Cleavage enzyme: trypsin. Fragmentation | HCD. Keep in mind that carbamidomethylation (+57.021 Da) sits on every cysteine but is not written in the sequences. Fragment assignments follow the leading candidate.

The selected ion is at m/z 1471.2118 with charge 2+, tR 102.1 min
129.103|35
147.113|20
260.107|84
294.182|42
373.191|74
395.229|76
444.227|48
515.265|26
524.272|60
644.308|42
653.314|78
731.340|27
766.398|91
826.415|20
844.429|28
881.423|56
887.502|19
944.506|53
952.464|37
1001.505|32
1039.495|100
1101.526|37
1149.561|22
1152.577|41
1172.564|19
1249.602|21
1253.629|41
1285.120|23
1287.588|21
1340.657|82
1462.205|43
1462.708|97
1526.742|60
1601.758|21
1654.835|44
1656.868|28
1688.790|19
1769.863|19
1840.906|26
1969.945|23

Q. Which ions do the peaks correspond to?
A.
129.103,y1-H2O
147.113,y1
260.107,b2
294.182,y2
373.191,b3
395.229,y3
444.227,b4
515.265,b5
524.272,y4
644.308,b6
653.314,y5
731.340,b7
766.398,y6
826.415,b8-H2O
844.429,b8
881.423,y7
952.464,y8
1039.495,y9
1101.526,b10
1149.561,y20²⁺
1152.577,y10
1172.564,b11
1249.602,y22²⁺
1253.629,y11
1285.120,y23²⁺
1287.588,b12
1340.657,y12
1462.205,p-H2O²⁺
1462.708,p-NH3²⁺
1526.742,y13
1601.758,b14
1654.835,y14
1688.790,b15
1769.863,y15
1840.906,y16
1969.945,y17

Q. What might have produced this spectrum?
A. MQLAAESLQEADKWSTLSADIEETFK (confidence 99%)

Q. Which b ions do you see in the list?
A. b2, b3, b4, b5, b6, b7, b8, b10, b11, b12, b14 and b15.

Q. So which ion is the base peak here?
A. The signal at m/z 1039.495 corresponds to y9, namely the last 9 residues (SADIEETFK), charge 1+.